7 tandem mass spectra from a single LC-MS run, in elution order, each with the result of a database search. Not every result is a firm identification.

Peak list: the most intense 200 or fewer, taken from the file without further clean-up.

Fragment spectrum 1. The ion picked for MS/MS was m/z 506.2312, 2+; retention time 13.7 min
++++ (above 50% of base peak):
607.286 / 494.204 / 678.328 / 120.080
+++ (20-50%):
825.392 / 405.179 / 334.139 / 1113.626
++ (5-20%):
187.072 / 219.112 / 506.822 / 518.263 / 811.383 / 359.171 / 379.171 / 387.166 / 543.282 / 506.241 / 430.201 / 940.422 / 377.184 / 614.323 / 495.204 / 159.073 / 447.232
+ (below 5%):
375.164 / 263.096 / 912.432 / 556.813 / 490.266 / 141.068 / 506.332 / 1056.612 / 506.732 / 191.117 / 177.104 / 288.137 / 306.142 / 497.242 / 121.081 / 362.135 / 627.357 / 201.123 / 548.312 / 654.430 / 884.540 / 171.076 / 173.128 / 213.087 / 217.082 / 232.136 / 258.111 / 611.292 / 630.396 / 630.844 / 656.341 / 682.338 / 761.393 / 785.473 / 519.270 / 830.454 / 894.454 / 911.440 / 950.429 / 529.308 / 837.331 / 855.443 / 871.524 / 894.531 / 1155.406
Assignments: 232.136 (y2+ +GR) | 379.171 (y3+ +M[Oxidation]) | 494.204 (y4+ +D) | 607.286 (y5+ +I) | 678.328 (y6+ +A) | 825.392 (y7+ +F) | 940.422 (y8+ +D) | 187.072 (b2+ +AD) | 334.139 (b3+ +F) | 405.179 (b4+ +A) | 518.263 (b5+ +I) | 837.331 (b8+ +DM[Oxidation]G) | 614.323 (y6-CH4SO+) | 761.393 (y7-CH4SO+) | 387.166 (b4-H2O+) | 306.142 (a3+) | 377.184 (a4+) | 490.266 (a5+) | 191.117 (internal-FA-CO) | 219.112 (internal-FA) | 120.080 (immonium F) | 495.204 (y4+ M+1) | 519.270 (b5+ M+1)
Best match: ADFAIDM[Oxidation]GR
Probability correct: 0.99
Cleavages seen: 8 of 8
Neutral mass: 1010.448 Da

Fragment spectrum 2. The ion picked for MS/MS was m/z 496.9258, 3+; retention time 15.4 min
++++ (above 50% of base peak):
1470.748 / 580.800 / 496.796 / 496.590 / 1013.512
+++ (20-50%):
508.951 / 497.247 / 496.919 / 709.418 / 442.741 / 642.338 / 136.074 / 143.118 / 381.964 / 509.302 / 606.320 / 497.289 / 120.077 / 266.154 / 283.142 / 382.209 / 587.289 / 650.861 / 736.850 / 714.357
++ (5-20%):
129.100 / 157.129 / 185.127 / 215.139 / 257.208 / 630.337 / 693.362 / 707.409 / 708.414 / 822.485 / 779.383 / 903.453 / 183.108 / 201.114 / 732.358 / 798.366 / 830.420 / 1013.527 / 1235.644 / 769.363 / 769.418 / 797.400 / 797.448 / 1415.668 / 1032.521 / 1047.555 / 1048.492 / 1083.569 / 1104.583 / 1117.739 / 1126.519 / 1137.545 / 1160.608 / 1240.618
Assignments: 642.338 (y5+) | 442.741 (y7++ +LE) | 1013.527 (y8+ +E) | 1160.608 (y9+ +F) | 580.800 (y9++) | 630.337 (y10++ +V) | 587.289 (b5-H2O+)
Best match: QTVFELEMAHRK
Probability correct: 0.90
Cleavages seen: 5 of 11
Neutral mass: 1487.756 Da

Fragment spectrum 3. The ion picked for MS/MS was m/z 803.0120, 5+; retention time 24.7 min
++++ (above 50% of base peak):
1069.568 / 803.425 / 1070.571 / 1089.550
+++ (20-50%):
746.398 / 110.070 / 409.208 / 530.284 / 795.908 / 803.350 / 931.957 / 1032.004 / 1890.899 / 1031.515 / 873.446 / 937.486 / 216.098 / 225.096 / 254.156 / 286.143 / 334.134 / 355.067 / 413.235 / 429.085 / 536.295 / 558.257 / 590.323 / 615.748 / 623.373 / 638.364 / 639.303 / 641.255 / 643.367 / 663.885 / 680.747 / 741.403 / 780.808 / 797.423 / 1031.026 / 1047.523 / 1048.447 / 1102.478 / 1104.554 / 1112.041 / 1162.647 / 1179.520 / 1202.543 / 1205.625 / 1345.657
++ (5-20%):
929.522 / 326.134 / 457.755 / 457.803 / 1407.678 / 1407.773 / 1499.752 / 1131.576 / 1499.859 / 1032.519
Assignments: 530.284 (y4+) | 643.367 (y5+ +L) | 873.446 (y7+ +ET) | 1069.568 (y9+ +PV) | 1890.899 (y17+) | 1031.026 (y19++ +GL) | 746.398 (b7+) | 1407.678 (b27++) | 590.323 (y10-H2O++) | 110.070 (immonium H) | 1070.571 (y9+ M+1)
Best match: LSALSHHPVVWVATHDSIGLGEDGPTHQPVETLAHFR
Probability correct: 0.60
Neutral mass: 4010.024 Da

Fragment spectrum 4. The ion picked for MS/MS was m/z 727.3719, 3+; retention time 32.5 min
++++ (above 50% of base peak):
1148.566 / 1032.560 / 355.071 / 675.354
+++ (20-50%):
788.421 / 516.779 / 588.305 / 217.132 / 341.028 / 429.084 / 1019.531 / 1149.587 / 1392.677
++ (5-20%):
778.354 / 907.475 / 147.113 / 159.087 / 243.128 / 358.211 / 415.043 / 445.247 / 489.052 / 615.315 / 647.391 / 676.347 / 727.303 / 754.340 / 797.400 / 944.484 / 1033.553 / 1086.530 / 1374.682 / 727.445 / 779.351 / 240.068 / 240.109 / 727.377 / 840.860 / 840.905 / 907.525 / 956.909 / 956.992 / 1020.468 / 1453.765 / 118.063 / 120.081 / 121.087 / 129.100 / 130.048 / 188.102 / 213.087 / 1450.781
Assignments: 588.305 (y5+) | 675.354 (y6+ +S) | 788.421 (y7+ +I) | 1032.560 (y9+ +PF) | 516.779 (y9++) | 1019.531 (b8+) | 1148.566 (b9+ +E) | 1392.677 (b11+ +PF) | 1374.682 (b11-H2O+) | 727.377 (parent+++) | 445.247 (internal-PFIS) | 120.081 (immonium F)
Best match: LAWKYDELEPFISGEINR
Probability correct: 0.90
Cleavages seen: 5 of 17
Neutral mass: 2179.094 Da

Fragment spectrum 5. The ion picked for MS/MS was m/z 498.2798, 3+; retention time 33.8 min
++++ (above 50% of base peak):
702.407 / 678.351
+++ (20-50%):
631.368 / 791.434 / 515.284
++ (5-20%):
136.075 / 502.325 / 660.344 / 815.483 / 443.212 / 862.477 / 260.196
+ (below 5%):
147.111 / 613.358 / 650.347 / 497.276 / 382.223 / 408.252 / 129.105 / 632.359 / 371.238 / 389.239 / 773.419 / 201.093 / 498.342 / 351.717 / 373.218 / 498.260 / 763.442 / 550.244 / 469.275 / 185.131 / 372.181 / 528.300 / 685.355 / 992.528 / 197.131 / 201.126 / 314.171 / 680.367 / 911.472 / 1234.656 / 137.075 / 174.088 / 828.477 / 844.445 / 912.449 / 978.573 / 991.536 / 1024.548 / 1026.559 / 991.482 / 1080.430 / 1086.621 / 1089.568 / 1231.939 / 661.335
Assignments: 147.111 (y1+ +K) | 260.196 (y2+ +L) | 389.239 (y3+ +E) | 502.325 (y4+ +L) | 631.368 (y5+ +E) | 702.407 (y6+ +A) | 815.483 (y7+ +I) | 408.252 (y7++) | 978.573 (y8+ +Y) | 515.284 (b5+) | 678.351 (b6+ +Y) | 791.434 (b7+ +I) | 862.477 (b8+ +A) | 613.358 (y5-H2O+) | 660.344 (b6-H2O+) | 773.419 (b7-H2O+) | 844.445 (b8-H2O+) | 763.442 (a7+) | 185.131 (internal-LA) | 314.171 (internal-IAE) | 372.181 (internal-ELE) | 443.212 (internal-AELE) | 136.075 (immonium Y)
Best match: KSLADYIAELELK
Probability correct: 0.99
Cleavages seen: 8 of 12
Neutral mass: 1491.818 Da

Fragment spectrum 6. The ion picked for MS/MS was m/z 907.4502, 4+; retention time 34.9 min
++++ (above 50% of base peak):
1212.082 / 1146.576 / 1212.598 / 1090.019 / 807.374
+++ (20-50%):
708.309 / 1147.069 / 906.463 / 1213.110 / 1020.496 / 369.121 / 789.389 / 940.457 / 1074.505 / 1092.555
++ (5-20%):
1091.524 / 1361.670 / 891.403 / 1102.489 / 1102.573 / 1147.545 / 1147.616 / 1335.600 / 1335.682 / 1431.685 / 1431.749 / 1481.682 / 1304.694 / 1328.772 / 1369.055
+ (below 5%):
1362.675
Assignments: 708.309 (y7+) | 807.374 (y8+ +V) | 1020.496 (y10+ +NV) | 1091.524 (y11+ +A) | 1335.682 (y13+ +MI) | 1146.576 (b10+) | 940.457 (b16++) | 1090.019 (b19++ +IEG) | 1212.082 (b21++ +LM) | 789.389 (y8-H2O+) | 1074.505 (y11-NH3+) | 1431.685 (y14-NH3+)
Best match: VNRNEVGYVDYDRIEGIEGLMIANVVSDTGNSK
Probability correct: 0.90
Cleavages seen: 9 of 32
Neutral mass: 3625.772 Da

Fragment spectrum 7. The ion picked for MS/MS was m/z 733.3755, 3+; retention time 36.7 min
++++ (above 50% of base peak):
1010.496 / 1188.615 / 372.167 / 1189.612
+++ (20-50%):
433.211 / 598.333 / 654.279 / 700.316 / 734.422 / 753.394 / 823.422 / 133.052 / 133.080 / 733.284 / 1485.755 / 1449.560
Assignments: 1188.615 (y10+) | 1485.755 (y13+ +PAE) | 372.167 (b3+ +NAW) | 598.333 (b5+ +LI) | 1010.496 (b9+) | 1189.612 (y10+ M+1)
Best match: NAWLIDPAEPEEVQQFLAK
Probability correct: 0.60
Neutral mass: 2197.105 Da

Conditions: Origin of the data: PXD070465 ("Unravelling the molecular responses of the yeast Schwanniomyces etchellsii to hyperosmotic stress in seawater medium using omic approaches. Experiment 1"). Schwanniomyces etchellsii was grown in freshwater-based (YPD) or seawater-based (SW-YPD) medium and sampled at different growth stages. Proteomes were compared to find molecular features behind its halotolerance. Recorded for this sample: organism: Schwanniomyces etchellsii; strain: CECT 11406; material: yeast cells. enzyme=trypsin. MS/MS acquired on TripleTOF 6600+.